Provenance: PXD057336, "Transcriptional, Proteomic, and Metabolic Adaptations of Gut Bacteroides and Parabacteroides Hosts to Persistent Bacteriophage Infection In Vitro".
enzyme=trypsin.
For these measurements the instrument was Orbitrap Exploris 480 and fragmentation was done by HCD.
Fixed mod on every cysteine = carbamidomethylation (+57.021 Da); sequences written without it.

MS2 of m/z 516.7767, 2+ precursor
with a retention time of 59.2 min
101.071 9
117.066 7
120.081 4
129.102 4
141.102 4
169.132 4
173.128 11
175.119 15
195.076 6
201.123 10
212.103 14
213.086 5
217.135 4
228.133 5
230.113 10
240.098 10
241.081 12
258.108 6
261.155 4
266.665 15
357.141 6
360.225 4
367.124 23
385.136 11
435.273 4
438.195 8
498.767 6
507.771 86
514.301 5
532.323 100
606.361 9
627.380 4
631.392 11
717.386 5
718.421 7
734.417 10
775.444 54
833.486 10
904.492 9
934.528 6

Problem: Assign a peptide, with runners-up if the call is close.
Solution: {"QEGSVPFIR": "high, 99%"}

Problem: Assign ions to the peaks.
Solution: {"a1": 101.071, "imm. F": 120.081, "y1": 175.119, "a2": 230.113, "b2-H2O": 240.098, "b2-NH3": 241.081, "b2": 258.108, "y4^2+": 266.665, "b4-NH3": 385.136, "y3": 435.273, "precursor-H2O^2+": 507.771, "y4": 532.323, "y5": 631.392, "y6": 718.421, "y7": 775.444, "y8": 904.492}
Looks chimeric with: VTVQFVVNK (2+, m/z 517.31): b2 201.123, y2 261.155, y3 360.225, y5 606.361, y6 734.417, y7 833.486, y8 934.528